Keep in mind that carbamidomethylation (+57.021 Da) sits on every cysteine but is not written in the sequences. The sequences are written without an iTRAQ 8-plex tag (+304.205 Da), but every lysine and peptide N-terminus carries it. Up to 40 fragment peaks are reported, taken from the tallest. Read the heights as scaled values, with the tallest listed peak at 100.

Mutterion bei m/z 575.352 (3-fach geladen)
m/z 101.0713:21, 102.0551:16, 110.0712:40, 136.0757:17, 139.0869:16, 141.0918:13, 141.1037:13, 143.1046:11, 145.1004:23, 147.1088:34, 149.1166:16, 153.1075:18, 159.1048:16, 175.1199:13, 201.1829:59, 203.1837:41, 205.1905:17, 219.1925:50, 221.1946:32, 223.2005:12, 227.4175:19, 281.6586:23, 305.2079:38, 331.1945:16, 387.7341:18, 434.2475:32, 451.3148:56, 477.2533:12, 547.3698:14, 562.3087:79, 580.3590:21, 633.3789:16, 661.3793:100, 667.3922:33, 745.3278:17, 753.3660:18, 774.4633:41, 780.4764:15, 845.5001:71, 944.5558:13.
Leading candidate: EQVLAVLSEK
P(correct): 99%
Modifications: only the fixed ones
Explained intensity: 46%
Cleavages seen: 9 of 9
Measured neutral mass: 1723.034 Da
Fragment annotation: {"b3": 661.3793, "b2": 562.3087, "b5": 845.5001, "y1": 451.3148, "b4": 774.4633, "y3": 667.3922, "b1": 434.2475, "y2": 580.3590, "imm(Q)": 101.0713, "imm(E)": 102.0551, "a3": 633.3789, "y4": 780.4764, "b6": 944.5558}

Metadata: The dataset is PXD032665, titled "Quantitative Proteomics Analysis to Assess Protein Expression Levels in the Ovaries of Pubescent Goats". This one is from Capra hircus. Experimental condition: strain: Anhui white goat; material: ovary; itraq mix: prepubertal and pubertal ovaries. Digestion: trypsin. MS instrument: Q Exactive HF.